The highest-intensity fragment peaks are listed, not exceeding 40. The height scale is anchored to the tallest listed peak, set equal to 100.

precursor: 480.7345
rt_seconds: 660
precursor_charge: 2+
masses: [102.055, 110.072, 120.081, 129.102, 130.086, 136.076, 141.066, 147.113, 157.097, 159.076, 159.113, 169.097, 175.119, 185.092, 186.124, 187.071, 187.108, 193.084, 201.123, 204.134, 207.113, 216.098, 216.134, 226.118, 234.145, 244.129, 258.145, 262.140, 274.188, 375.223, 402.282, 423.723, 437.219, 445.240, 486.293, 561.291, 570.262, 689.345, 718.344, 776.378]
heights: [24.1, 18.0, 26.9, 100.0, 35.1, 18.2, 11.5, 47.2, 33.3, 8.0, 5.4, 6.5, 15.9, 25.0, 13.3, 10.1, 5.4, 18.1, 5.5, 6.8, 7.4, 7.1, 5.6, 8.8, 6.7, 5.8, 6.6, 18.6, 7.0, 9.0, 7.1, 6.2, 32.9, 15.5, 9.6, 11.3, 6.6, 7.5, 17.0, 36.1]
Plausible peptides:
1) SPSQADIN[Deamidated]K, probability 99%
Molecular formula: C39H65N11O17 | Calculated mass: 959.4560 Da | Error: -1.6 ppm | Explained intensity: 54% | Protein match: Apolipoprotein B-100 (APOB, P04114) | Position in protein: 568-576 | Precursor neutral mass: 959.454 Da
Assigned peaks: 147.11 y1, 262.14 y2, 375.22 y3, 561.29 y5, 689.35 y6, 776.38 y7, 437.22 y8 2+, 185.09 b2, 129.10 y1-H2O, 130.09 y1-NH3, 157.10 a2, 244.13 a3

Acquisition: Sample organism: Homo sapiens. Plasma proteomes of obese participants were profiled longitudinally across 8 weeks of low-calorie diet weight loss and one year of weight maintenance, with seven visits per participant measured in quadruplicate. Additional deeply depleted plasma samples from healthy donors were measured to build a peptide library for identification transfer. The sample: material: blood plasma; clinical group: obesity; extract: undepleted plasma digest. Proteolytic enzyme: trypsin. Method used for fragmentation: HCD.